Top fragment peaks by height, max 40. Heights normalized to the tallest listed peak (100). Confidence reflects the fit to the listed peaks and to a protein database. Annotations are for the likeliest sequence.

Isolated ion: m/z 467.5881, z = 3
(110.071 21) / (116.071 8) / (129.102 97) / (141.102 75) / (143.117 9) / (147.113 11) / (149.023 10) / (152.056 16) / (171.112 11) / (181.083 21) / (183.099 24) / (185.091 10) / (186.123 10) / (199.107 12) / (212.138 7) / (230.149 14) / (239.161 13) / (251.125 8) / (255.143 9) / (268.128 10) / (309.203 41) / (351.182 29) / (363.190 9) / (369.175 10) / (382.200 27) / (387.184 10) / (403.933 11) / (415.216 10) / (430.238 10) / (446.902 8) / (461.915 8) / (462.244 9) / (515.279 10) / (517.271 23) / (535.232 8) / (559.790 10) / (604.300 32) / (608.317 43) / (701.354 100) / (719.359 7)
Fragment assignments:
430.24,y4
517.27,y5
604.30,y6
701.35,y7
351.18,y7^2
559.79,y11^2
608.32,y12^2
186.12,b1
255.14,y2-NH3
461.92,precursor-NH3^3
387.18,PTST internal
515.28,PTSTK internal
ID: (cam)-KPTSTKPSSSAPR [leaning]; alternatively K(cam)PTSTKPSSSAPR [doubtful]
Precursor neutral mass: 1399.742 Da

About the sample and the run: Protease used: trypsin. Ion dissociation was performed by HCD.